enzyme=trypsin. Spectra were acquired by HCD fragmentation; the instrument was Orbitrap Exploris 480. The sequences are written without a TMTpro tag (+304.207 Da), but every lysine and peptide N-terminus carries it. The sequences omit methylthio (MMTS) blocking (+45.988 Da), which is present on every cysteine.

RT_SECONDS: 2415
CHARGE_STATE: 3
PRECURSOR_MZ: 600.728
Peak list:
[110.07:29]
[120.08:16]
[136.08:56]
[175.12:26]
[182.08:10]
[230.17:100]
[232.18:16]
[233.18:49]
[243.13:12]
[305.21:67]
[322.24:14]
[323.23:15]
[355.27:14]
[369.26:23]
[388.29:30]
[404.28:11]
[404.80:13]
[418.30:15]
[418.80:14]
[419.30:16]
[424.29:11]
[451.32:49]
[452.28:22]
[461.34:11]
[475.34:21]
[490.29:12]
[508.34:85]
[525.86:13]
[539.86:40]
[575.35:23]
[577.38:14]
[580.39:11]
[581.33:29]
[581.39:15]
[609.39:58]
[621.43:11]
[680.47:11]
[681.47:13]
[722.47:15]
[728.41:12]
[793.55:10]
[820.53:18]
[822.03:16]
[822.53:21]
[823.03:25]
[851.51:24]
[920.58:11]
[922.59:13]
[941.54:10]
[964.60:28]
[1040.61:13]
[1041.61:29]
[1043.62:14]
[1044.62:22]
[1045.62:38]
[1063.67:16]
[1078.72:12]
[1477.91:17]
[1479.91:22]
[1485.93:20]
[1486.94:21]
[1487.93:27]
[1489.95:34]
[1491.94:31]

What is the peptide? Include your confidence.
{"KVLELTGK": "very strong, 99%"}

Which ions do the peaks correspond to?
y1 +K: 451.32
y2 +G: 508.34
y3 +T: 609.39
y4 +L: 722.47
y5 +E: 851.51
y6 +L: 964.60
y7 +V: 1063.67
b1 2+ +K: 369.26
b2 2+ +V: 418.80
b3 2+ +L: 475.34
b4 +E: 1078.72
b4 2+: 539.86
whole tag: 305.21

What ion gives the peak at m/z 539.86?
The ion at m/z 539.86 is b4 2+, corresponding to the first 4 residues (KVLE), charge 2+.

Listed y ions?
y1, y2, y3, y4, y5, y6 and y7.